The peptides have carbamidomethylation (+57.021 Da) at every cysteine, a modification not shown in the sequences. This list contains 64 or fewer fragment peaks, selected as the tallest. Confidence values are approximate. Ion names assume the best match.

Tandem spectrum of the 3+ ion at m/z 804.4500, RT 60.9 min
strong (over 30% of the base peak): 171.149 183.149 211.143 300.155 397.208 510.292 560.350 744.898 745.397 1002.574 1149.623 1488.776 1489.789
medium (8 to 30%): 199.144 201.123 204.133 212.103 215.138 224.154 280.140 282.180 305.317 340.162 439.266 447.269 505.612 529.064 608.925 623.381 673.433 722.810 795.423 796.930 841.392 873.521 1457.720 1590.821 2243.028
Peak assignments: 171.149: a(2)+, 199.144: b(2)+, 282.180: int PLA, 300.155: int LAD, 340.162: int PNQ, 397.208: int PLAD, 447.269: y(4)+, 510.292: int PLADI, 560.350: y(5)+, 623.381: int PLADII, 673.433: y(6)+, 744.898: y(13)++, 745.397: y(13)++ 13C, 795.423: y(14)++, 873.521: y(8)+, 1002.574: y(9)+, 1149.623: y(10)+, 1488.776: y(13)+, 1489.789: y(13)+ 13C, 1590.821: b(15)-H2O+
Best match: VVPLADIITPNQFEAELLSGRK with an M+1 precursor
Certainty: probable, 90%
Modified residues: none | Molecular formula: C109H180N28O33 | Calculated mass: 2409.3268 Da | Intensity explained: 70% | Bonds covered: 9 of 21 | Protein: Pyridoxal kinase (PDXK, O00764) | Protein positions: 140-161 | Protein's organism: Homo sapiens | Order not fixed by the main ion series: P3-I8, P10-Q12, A15-E16, S19-K22

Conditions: The sample under study is from Homo sapiens. Recorded for this sample: material: lung tissue; clinical group: adjacent non-tumor lung; method: label-free LC-MS/MS, Q Exactive, basic reversed-phase fractionation; fraction: bRPLC fraction 02. Cleaved with trypsin. Fragmentation method: HCD.